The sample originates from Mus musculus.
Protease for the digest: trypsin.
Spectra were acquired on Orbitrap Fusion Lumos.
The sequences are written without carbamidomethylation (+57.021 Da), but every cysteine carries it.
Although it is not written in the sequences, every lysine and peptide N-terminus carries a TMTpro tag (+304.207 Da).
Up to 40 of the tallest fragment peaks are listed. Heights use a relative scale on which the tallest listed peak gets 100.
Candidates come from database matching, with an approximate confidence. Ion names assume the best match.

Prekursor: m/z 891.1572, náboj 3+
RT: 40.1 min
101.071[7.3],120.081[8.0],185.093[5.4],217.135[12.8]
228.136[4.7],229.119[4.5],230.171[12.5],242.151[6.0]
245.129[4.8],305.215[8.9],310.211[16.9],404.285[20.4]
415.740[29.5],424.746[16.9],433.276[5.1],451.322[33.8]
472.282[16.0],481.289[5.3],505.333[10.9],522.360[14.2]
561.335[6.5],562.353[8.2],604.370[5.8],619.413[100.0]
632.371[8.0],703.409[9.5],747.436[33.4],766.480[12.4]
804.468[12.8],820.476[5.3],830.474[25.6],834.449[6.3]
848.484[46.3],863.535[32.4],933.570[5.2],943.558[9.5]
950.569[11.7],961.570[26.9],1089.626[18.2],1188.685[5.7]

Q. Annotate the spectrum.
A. y1 +K 451.322; y2 +A 522.360; y3 +P 619.413; y3++ 310.211; y4 +F 766.480; y5 +P 863.535; y6 +S 950.569; b1 +V 404.285; b2 +T 505.333; b3 +G 562.353; b5 +GQ 747.436; b6 +T 848.484; b7 +I 961.570; b8 +Q 1089.626; b6-H2O 830.474; b7-H2O 943.558; a7 933.570; SP internal 185.093; PF-CO internal 217.135; QV internal 228.136; VE internal 229.119; IQ internal 242.151; PF internal 245.129; Imm-Q 101.071; Imm-F 120.081; whole tag 305.215

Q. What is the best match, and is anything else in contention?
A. VTGGQTIQVETSSESPFPAK
How sure: very high

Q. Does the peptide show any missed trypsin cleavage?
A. No, none.

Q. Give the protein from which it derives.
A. Microtubule-associated protein 2 (Map2, P20357), residues 776 to 795.

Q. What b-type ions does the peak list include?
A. b1, b2, b3, b5, b6, b7 and b8.